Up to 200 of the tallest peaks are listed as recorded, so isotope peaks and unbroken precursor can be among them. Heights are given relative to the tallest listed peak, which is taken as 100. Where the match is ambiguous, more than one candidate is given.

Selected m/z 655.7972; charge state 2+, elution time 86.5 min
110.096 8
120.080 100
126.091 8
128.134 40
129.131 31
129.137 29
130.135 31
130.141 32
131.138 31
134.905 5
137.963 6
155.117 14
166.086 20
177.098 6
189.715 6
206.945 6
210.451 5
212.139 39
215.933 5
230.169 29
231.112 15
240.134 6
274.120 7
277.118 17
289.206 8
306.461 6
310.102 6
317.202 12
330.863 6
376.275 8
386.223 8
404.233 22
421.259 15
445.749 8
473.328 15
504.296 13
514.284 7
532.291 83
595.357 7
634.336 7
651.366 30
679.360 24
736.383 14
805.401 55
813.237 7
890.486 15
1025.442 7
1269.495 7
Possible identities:
1. (tmt)-SSQFGS(ph)LEF (prob. 0.99)
PTMs: a TMT 6/10/11-plex tag on the N-terminus and phosphorylation on S6; Elemental formula: C53[13C]4H85N11[15N]O21P; Theoretical neutral mass: 1309.5794 Da; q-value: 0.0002; Source protein: Anaphase-promoting complex subunit CDC26 (CDC26, Q8NHZ8); Observed mass: 1309.580 Da; Residues whose order the peaks leave open: S6-E8
Labelled peaks:
imm. F	120.080
tag reporter	128.134
tag reporter	129.131
tag reporter	129.137
tag reporter	130.135
tag reporter	130.141
tag reporter	131.138
y1	166.086
whole tag	230.169
y2-H2O	277.118
a1	289.206
b1	317.202
b2-H2O	386.223
b2	404.233
a3	504.296
b3-H2O	514.284
b3	532.291
a4	651.366
b4	679.360
b5	736.383
b6-H3PO4	805.401

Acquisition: The sample was sourced from Homo sapiens. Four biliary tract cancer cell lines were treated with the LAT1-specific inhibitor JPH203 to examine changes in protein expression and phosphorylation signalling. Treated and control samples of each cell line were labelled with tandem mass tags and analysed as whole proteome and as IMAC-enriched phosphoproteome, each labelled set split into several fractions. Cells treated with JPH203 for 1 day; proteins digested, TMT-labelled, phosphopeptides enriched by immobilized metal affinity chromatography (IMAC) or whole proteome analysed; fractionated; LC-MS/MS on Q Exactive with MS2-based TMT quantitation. Recorded for this sample: strain: KKU-100; material: biliary tract cancer cells; extract: IMAC phosphopeptide enrichment. The protease used was trypsin. Instrument of acquisition: Q Exactive.